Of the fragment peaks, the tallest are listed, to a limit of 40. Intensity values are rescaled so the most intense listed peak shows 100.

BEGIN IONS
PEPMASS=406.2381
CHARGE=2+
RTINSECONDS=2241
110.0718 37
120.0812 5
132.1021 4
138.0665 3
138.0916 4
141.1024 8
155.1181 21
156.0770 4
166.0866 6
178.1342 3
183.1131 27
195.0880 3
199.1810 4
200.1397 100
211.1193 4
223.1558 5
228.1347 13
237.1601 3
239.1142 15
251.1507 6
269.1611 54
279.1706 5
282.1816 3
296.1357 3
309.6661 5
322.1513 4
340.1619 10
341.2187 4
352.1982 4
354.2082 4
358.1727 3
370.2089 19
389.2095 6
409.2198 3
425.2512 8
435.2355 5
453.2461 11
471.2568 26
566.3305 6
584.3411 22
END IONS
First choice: NLLTTHI
ID confidence: 99%
Modifications: none; Molecular formula: C36H62N10O11; Calculated monoisotopic mass: 810.4600 Da; Precursor error: +2.1 ppm; Bonds covered: 5 of 6; Order not fixed by the main ion series: N1-L2
Assigned peaks: Imm-H = 110.0718, y1 = 132.1021, a2 = 200.1397, internal TH-CO = 211.1193, b2 = 228.1347, internal TH = 239.1142, y2-H2O = 251.1507, y2 = 269.1611, internal TTH-H2O = 322.1513, internal TTH = 340.1619, b3 = 341.2187, y3-H2O = 352.1982, y3 = 370.2089, y4-H2O = 453.2461, y4 = 471.2568, y5-H2O = 566.3305, y5 = 584.3411

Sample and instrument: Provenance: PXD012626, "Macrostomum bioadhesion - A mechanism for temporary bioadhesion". Organism: Macrostomum lignano. Sample details: strain: DV1; material: tail tissue; extract: deglycosylated. Digestion: Lys-N. For these measurements the instrument was Q Exactive and fragmentation was done by HCD.